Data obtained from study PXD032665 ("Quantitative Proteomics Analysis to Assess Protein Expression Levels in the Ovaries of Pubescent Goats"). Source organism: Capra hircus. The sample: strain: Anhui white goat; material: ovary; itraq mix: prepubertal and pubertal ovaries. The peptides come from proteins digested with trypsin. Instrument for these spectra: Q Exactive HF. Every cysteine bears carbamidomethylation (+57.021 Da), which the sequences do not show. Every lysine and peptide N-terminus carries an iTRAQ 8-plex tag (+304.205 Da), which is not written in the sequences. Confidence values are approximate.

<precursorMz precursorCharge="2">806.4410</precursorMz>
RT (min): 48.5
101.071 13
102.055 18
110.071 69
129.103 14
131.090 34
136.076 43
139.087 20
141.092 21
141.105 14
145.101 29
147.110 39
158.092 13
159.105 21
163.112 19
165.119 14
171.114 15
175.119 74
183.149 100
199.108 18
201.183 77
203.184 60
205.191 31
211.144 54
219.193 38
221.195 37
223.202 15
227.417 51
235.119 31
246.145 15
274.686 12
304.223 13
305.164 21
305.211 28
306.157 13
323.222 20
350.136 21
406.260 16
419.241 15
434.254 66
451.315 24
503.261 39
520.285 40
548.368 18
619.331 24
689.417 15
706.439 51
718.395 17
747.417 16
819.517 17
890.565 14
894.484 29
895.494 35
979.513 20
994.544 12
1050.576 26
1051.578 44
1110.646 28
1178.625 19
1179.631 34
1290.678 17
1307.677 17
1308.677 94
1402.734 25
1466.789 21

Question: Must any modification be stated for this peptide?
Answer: No, there is none to report.

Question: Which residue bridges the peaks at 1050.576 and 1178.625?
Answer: Peak-to-peak difference 128.049; matches glutamine (Q), residue mass 128.059.

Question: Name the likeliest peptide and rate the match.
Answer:
#1 EQGVFGGIPTFR: confident

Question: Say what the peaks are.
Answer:
101.071	imm(Q)
102.055	imm(E)
158.092	y1-17
175.119	y1
305.164	y2-17
305.211	cleaved tag
406.260	a1
434.254	b1
503.261	y4-17
520.285	y4
619.331	b3
718.395	b4
747.417	y7
894.484	y8
979.513	b7
1050.576	y10
1178.625	y11
1290.678	b10

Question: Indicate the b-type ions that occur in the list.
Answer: b1, b3, b4, b7 and b10.

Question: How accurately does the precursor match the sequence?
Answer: The theoretical m/z is 806.4434, which gives an error of -3.0 ppm.